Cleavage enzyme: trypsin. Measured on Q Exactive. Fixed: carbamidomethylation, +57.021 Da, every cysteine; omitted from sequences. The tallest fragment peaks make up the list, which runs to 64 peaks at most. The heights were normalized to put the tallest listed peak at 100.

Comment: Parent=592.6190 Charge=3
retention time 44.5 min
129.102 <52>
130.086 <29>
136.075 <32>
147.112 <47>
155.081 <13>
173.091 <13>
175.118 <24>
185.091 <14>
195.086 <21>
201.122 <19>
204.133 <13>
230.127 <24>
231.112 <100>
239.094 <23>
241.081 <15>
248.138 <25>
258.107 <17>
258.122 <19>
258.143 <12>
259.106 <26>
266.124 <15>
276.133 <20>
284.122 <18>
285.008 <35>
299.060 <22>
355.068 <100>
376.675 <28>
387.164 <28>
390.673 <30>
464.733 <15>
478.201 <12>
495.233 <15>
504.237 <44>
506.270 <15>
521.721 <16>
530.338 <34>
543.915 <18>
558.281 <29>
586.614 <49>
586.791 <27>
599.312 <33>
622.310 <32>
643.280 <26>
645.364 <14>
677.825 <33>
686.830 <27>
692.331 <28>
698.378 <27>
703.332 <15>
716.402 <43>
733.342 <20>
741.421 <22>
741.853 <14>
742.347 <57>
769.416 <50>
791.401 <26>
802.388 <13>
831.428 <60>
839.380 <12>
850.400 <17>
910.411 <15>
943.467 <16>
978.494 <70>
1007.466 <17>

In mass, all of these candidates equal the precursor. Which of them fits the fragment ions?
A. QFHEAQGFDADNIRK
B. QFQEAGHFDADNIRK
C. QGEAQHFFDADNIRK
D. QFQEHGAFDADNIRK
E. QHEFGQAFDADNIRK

The peptide is QFQEAGHFDADNIRK (B). Matched b and y ions: 7 for A, 11 for B, 6 for C, 9 for D and 7 for E.

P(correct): 99%
Explained peaks:
* 147.112 = y1
* 530.338 = y4
* 645.364 = y5
* 716.402 = y6
* 831.428 = y7
* 978.494 = y8
* 558.281 = y9^2
* 586.791 = y10^2
* 622.310 = y11^2
* 686.830 = y12^2
* 276.133 = b2
* 129.102 = y1-18
* 130.086 = y1-17
* 677.825 = y12-18^2
* 741.853 = y13-18^2
* 742.347 = y13-17^2
* 258.122 = b2-18
* 259.106 = b2-17
* 387.164 = b3-17
* 643.280 = b6-18
* 390.673 = b7-18^2
* 521.721 = b9-18^2
* 248.138 = a2
* 586.614 = parent-18^3
* 195.086 = GH internal
* 258.107 = QE internal
* 266.124 = AGH internal